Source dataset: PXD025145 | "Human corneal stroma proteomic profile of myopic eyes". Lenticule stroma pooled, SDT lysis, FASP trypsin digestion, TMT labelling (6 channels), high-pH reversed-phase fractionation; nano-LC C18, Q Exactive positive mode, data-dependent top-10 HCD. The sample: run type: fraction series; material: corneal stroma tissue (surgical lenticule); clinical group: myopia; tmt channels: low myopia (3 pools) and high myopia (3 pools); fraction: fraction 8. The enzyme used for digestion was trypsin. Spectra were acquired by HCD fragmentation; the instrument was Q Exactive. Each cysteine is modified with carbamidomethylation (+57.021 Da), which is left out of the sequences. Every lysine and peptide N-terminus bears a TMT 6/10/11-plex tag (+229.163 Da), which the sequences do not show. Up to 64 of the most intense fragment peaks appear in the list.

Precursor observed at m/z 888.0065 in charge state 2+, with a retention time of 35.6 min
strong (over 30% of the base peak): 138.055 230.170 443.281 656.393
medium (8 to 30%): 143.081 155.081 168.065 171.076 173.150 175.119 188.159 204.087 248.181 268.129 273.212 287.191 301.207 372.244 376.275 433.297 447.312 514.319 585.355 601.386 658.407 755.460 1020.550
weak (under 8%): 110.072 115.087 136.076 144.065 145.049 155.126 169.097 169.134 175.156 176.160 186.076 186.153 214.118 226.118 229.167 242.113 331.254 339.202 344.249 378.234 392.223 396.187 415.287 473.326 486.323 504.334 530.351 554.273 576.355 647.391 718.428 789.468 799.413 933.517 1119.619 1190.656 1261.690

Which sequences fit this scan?
AAAAAAVSGSAAAEAK
Confidence: firm, 99%

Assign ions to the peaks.
376.275 → y(1)+
447.312 → y(2)+
576.355 → y(3)+
647.391 → y(4)+
718.428 → y(5)+
789.468 → y(6)+
933.517 → y(8)+
1020.550 → y(9)+
1119.619 → y(10)+
1190.656 → y(11)+
1261.690 → y(12)+
301.207 → b(1)+
372.244 → b(2)+
443.281 → b(3)+
514.319 → b(4)+
585.355 → b(5)+
656.393 → b(6)+
755.460 → b(7)+
273.212 → a(1)+
344.249 → a(2)+
415.287 → a(3)+
486.323 → a(4)+
115.087 → internal AA-CO
143.081 → internal AA
214.118 → internal AAA
230.170 → cleaved tag

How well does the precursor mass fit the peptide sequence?
The deviation from the calculated m/z of 888.0068 is -0.3 ppm.

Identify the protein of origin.
Attractin (ATRN, O75882), residues 84 to 99.

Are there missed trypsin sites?
Missed sites: 0.

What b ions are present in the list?
b1, b2, b3, b4, b5, b6 and b7.